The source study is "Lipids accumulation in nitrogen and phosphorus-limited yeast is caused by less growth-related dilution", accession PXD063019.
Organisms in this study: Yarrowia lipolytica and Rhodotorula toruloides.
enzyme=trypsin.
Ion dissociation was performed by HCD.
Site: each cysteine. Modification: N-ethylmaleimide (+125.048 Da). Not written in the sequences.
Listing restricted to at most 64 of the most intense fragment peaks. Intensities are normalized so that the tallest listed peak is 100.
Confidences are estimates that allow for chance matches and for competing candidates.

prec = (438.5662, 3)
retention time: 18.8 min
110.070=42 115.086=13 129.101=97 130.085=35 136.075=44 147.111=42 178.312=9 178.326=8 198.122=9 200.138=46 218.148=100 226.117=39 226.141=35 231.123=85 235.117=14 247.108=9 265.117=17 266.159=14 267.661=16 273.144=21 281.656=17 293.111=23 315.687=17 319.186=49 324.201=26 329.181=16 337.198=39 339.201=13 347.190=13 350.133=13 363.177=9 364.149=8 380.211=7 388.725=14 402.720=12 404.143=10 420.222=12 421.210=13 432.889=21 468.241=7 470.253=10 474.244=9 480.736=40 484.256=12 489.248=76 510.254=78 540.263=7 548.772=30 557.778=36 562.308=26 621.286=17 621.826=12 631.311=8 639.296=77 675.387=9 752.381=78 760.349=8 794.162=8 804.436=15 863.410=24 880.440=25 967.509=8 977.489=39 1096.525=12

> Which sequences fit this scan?
AKHPQLEYEAK
P(correct): 99%

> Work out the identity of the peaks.
H immonium = 110.070 | y1-18 = 129.101 | y1-17 = 130.085 | Y immonium = 136.075 | y1 = 147.111 | int(PQ-28) = 198.122 | b2 = 200.138 | y2 = 218.148 | int(PQ) = 226.117 | int(HP) = 235.117 | int(EY-28) = 265.117 | int(KH) = 266.159 | b5-17^2 = 273.144 | b5^2 = 281.656 | int(EY) = 293.111 | b3-18 = 319.186 | y3-18 = 329.181 | b3 = 337.198 | int(PQL) = 339.201 | y3 = 347.190 | int(HPQ) = 363.177 | int(YEA) = 364.149 | b7^2 = 402.720 | precursor-17^3 = 432.889 | int(PQLE) = 468.241 | y8-17^2 = 480.736 | b8^2 = 484.256 | y8^2 = 489.248 | y4 = 510.254 | b9-17^2 = 540.263 | b9^2 = 548.772 | y9^2 = 557.778 | b5 = 562.308 | y5-18 = 621.286 | y10^2 = 621.826 | y5 = 639.296 | b6 = 675.387 | y6 = 752.381 | int(PQLEYE) = 760.349 | b7 = 804.436 | y7-17 = 863.410 | y7 = 880.440 | b8 = 967.509 | y8 = 977.489 | b9 = 1096.525

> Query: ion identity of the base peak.
m/z 218.148, ion y2, the last 2 residues (AK), charge 1+.

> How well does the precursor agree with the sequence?
Taking 438.5665 as the calculated m/z, the error equals -0.6 ppm.

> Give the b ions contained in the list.
b2, b3, b5, b6, b7, b8 and b9.

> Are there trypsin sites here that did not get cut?
1 left uncut: after K2.